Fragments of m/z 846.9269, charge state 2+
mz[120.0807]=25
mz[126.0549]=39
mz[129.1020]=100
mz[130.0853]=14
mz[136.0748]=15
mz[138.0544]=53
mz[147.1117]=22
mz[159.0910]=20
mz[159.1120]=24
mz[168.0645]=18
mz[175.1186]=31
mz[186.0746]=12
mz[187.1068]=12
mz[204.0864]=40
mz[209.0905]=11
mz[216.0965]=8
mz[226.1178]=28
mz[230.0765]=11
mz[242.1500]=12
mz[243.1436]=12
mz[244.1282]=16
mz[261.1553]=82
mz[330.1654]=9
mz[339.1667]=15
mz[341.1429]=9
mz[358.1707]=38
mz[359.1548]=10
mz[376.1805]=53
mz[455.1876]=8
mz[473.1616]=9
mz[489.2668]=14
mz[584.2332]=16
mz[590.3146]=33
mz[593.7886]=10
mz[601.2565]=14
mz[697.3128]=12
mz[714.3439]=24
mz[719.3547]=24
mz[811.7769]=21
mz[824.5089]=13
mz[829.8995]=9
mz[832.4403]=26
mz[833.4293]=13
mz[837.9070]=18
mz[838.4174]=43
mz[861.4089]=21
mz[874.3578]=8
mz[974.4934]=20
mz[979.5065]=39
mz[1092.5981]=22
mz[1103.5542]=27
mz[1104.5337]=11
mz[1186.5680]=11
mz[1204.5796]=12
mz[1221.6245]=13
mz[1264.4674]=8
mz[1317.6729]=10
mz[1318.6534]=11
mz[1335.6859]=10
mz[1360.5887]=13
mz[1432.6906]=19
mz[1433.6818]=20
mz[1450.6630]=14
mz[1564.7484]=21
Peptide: no confident match
Precursor neutral mass: 1691.839 Da

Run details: The specimen is from Homo sapiens. Spectrometer: Q Exactive.